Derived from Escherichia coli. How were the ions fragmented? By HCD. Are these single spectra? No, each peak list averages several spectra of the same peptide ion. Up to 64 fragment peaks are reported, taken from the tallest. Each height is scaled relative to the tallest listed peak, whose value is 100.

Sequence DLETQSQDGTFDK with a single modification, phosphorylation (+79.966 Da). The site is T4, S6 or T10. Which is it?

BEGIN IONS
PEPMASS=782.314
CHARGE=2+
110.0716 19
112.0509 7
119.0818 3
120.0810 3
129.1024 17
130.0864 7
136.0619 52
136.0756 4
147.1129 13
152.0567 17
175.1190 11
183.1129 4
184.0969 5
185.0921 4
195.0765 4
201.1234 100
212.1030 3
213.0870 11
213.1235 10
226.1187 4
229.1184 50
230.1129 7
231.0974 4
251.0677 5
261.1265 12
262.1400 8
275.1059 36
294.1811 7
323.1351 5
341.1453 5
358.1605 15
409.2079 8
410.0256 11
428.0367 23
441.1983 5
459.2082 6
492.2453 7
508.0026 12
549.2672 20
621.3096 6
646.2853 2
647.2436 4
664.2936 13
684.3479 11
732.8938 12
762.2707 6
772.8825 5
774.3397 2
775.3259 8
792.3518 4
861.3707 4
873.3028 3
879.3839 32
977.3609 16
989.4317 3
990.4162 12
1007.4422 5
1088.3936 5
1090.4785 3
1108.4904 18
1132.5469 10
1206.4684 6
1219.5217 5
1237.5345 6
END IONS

T10 is the modified position, so the peptide reads DLETQSQDGT[+79.9663]FDK. Modification at T10 explains y(5) at 647.2436 and y(6) at 762.2707; modification at S6 does not. T10 fits b(4) at 459.2082, y(6) at 762.2707 and y(8) at 977.3609; the alternative, T4, fails to.

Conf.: 99%
Assigned peaks:
mz,ion
201.1234,a(2)
229.1184,b(2)
879.3839,y(8)-H3PO4
549.2672,y(5)-H3PO4
1108.4904,y(10)-H3PO4
129.1024,y(1)-H2O
977.3609,y(8)
358.1605,b(3)
664.2936,y(6)-H3PO4
147.1129,y(1)
213.0870,int(ET-H2O)
262.1400,y(2)
409.2079,y(3)
230.1129,int(TQ)
492.2453,y(4)-H3PO4
130.0864,y(1)-NH3
1206.4684,y(10)
762.2707,y(6)
459.2082,b(4)
1237.5345,y(11)-H3PO4
1088.3936,y(9)-NH3
1007.4422,y(9)-H3PO4
441.1983,b(4)-H2O
231.0974,int(ET)
647.2436,y(5)
792.3518,y(7)-H3PO4
873.3028,y(7)-NH3
212.1030,int(TQ-H2O)
120.0810,Imm-F